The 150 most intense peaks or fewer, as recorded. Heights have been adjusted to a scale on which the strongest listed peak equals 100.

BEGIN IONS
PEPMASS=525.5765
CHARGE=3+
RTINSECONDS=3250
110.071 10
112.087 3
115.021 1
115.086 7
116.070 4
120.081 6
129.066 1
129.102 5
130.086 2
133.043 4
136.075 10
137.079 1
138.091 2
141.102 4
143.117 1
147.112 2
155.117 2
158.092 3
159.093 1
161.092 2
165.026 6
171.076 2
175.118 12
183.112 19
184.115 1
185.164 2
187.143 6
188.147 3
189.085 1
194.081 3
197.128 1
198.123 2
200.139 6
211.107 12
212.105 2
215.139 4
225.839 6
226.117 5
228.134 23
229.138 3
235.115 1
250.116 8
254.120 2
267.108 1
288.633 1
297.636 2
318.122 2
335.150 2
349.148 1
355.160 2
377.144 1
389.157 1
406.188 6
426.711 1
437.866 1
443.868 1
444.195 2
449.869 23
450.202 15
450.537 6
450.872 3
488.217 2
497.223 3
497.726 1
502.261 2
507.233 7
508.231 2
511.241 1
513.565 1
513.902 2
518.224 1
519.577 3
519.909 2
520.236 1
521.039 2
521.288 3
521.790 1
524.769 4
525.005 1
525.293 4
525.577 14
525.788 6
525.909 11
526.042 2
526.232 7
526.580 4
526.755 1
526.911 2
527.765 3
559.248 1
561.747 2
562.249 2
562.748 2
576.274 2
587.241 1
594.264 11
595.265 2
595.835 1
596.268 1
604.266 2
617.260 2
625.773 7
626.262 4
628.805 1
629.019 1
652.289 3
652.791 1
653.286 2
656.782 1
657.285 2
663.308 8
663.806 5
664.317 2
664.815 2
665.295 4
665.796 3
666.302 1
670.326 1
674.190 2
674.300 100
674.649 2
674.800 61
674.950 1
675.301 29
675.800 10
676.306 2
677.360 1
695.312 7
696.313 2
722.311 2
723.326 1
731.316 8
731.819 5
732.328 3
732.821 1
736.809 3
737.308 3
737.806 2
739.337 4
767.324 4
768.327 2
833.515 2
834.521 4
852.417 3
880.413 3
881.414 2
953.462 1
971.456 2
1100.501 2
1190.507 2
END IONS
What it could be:
1) LNPQEYLTSTAC(cam)R with a sodium ion in place of a proton (+21.982 Da); the site is not settled (0.90)
Labelled peaks: 175.118 (y(1) +R) | 335.150 (y(2) +C(cam)) | 406.188 (y(3) +A) | 507.233 (y(4) +T) | 254.120 (y(4)²⁺) | 594.264 (y(5) +S) | 297.636 (y(5)²⁺) | 695.312 (y(6) +T) | 971.456 (y(8) +YL) | 561.747 (y(9)²⁺ +E(na)) | 625.773 (y(10)²⁺ +Q) | 674.300 (y(11)²⁺ +P) | 449.869 (y(11)³⁺) | 731.316 (y(12)²⁺ +N) | 228.134 (b(2) +LN) | 604.266 (b(5) +PQE(na)) | 767.324 (b(6) +Y) | 880.413 (b(7) +L) | 158.092 (y(1)-NH3) | 318.122 (y(2)-NH3) | 389.157 (y(3)-NH3) | 288.633 (y(5)-H2O²⁺) | 617.260 (y(10)-NH3²⁺) | 665.295 (y(11)-H2O²⁺) | 722.311 (y(12)-H2O²⁺) | 211.107 (b(2)-NH3) | 587.241 (b(5)-NH3) | 200.139 (a(2)) | 576.274 (a(5)) | 739.337 (a(6)) | 852.417 (a(7)) | 519.577 (precursor-H2O³⁺) | 525.577 (precursor³⁺) | 161.092 (internal TS-CO) | 171.076 (internal TS-H2O) | 187.143 (internal LT-CO) | 189.085 (internal TS) | 197.128 (internal LT-H2O) | 198.123 (internal PQ-CO) | 215.139 (internal LT) | 226.117 (internal PQ) | 377.144 (internal PQE(na)) | 653.286 (internal PQE(na)YL) | 112.087 (imm. R-NH3) | 133.043 (imm. C(cam)) | 136.075 (imm. Y) | 137.079 (imm. Y M+1) | 229.138 (b(2) M+1) | 450.202 (y(11)³⁺ M+1) | 450.537 (y(11)³⁺ M+2) | 450.872 (y(11)³⁺ M+3) | 508.231 (y(4) M+1) | 519.909 (precursor-H2O³⁺ M+1) | 525.909 (precursor³⁺ M+1) | 562.249 (y(9)²⁺ M+1) | 562.748 (y(9)²⁺ M+2) | 595.265 (y(5) M+1) | 596.268 (y(5) M+2) | 665.796 (y(11)-H2O²⁺ M+1) | 666.302 (y(11)-H2O²⁺ M+2) | 674.800 (y(11)²⁺ M+1) | 675.301 (y(11)²⁺ M+2) | 675.800 (y(11)²⁺ M+3) | 696.313 (y(6) M+1) | 731.819 (y(12)²⁺ M+1) | 768.327 (b(6) M+1) | 881.414 (b(7) M+1)

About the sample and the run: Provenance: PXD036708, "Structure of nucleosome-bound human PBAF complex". Organism(s): Homo sapiens. Sample details: strain: Expi293F; material: purified recombinant PBAF complex bound to acetylated nucleosome; treatment: DSS cross-linking with ADP-BeF3. The proteins underwent trypsin digestion. Peptides were fragmented with HCD and the spectra were recorded on Q Exactive.